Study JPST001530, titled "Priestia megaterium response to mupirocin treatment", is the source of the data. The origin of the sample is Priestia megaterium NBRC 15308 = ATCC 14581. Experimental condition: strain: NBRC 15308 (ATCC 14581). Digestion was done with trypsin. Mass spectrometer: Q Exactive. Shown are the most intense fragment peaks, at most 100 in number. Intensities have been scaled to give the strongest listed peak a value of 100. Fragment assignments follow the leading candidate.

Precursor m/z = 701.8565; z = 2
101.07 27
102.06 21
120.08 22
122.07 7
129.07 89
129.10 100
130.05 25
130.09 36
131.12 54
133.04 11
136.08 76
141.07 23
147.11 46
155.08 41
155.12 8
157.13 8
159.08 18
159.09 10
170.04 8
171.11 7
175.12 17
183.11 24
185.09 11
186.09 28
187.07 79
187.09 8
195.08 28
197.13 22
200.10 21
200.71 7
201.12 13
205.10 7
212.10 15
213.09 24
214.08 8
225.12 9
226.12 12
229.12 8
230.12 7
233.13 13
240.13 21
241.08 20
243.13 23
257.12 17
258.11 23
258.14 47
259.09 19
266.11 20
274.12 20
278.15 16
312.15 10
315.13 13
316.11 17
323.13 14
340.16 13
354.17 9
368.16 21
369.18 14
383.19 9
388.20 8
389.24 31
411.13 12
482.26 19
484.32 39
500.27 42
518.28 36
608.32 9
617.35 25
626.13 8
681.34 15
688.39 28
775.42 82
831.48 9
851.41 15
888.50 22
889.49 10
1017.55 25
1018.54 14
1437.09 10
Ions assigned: 147.11 (y1), 389.24 (y3), 518.28 (y4), 617.35 (y5), 688.39 (y6), 775.42 (y7), 888.50 (y8), 1017.55 (y9), 129.07 (b2), 200.10 (b3), 257.12 (b4), 129.10 (y1-H2O), 130.09 (y1-NH3), 258.14 (y2-H2O), 500.27 (y4-H2O), 368.16 (b5-H2O), 101.07 (a2), 186.09 (int GAG), 258.11 (int AGE), 315.13 (int GAGE), 316.11 (int GEE), 102.06 (imm. E)
Possible peptides:
1. AGAGEELSAVELEK | 0.99
PTMs: none
Elemental formula: C59H99N15O24
Monoisotopic mass: 1401.6987 Da
Mass error: -0.2 ppm
Share of listed intensity explained: 44%
Precursor neutral mass: 1401.698 Da
Order not fixed by the main ion series: A1-G2, L12-E13